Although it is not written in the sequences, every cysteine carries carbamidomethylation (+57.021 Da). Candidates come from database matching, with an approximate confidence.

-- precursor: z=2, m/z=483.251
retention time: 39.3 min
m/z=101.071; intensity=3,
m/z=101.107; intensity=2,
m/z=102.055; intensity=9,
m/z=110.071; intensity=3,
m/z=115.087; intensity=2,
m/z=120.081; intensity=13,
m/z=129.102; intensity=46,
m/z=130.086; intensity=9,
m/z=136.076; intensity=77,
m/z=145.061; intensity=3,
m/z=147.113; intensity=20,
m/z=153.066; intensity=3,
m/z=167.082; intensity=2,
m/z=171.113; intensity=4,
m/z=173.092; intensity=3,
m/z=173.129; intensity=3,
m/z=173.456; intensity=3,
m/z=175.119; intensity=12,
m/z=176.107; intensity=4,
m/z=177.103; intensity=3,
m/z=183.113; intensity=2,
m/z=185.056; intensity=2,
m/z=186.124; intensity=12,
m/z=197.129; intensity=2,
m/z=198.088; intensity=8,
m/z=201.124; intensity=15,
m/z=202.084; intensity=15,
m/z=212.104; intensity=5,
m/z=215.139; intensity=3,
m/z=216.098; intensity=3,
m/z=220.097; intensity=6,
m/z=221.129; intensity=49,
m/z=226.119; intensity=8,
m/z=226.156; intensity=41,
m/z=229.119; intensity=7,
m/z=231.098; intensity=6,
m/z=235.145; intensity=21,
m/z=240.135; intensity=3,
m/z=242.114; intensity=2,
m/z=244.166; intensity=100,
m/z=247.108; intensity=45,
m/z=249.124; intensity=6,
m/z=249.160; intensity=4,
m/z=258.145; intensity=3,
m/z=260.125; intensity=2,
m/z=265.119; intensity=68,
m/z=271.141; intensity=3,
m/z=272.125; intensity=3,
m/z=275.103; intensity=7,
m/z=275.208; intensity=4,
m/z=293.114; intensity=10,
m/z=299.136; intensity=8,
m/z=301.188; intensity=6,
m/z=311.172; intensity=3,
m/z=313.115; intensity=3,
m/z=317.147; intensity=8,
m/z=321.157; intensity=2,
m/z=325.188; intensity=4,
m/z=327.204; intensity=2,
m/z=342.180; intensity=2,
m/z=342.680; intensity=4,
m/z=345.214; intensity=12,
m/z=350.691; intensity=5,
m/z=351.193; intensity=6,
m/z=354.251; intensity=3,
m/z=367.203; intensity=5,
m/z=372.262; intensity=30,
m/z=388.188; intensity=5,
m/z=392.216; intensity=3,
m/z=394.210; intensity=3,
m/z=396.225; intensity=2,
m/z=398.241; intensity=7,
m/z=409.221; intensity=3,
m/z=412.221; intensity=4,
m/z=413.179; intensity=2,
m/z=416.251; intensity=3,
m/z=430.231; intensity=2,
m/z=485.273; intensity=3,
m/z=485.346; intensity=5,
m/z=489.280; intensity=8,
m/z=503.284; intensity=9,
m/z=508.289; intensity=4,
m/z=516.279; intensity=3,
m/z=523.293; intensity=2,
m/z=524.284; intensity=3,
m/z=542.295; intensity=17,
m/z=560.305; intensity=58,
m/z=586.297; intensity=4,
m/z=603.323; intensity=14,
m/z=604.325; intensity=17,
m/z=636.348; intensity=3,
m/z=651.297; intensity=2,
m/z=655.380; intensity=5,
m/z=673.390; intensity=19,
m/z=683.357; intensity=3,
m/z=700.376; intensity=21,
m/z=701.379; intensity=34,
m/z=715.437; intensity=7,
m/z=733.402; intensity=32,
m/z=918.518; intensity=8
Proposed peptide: EYLGSATPK - 99%
Molecular formula: C43H68N10O15; Bond coverage: 7 of 8; Protein match: DNA topoisomerase 1 (topA, D5RCN1); Residues: 329-337; Species: Fusobacterium nucleatum; Neutral mass: 964.487 Da; Residues whose order the peaks leave open: E1-Y2
What each peak is: 101.107 (immonium K); 102.055 (a1); 129.102 (y1-H2O); 130.086 (y1-NH3); 136.076 (immonium Y); 147.113 (y1); 198.088 (int. GSA-H2O); 216.098 (int. GSA); 226.156 (y2-H2O); 240.135 (int. LGS-H2O); 242.114 (int. SAT-H2O); 244.166 (y2); 258.145 (int. LGS); 260.125 (int. SAT); 265.119 (a2); 275.103 (b2-H2O); 293.114 (b2); 317.147 (int. GSAT); 327.204 (y3-H2O); 345.214 (y3); 388.188 (b3-H2O); 398.241 (y4-H2O); 416.251 (y4); 485.273 (y5-H2O); 503.284 (y5); 542.295 (y6-H2O); 560.305 (y6); 655.380 (y7-H2O); 673.390 (y7)

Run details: The specimen is from Fusobacterium nucleatum subsp. nucleatum ATCC 23726. Sample details: strain: ATCC 23726; material: cells; genome: NZ_CP028109.1. Proteins were digested with trypsin. Data were collected with HCD fragmentation on Orbitrap Fusion.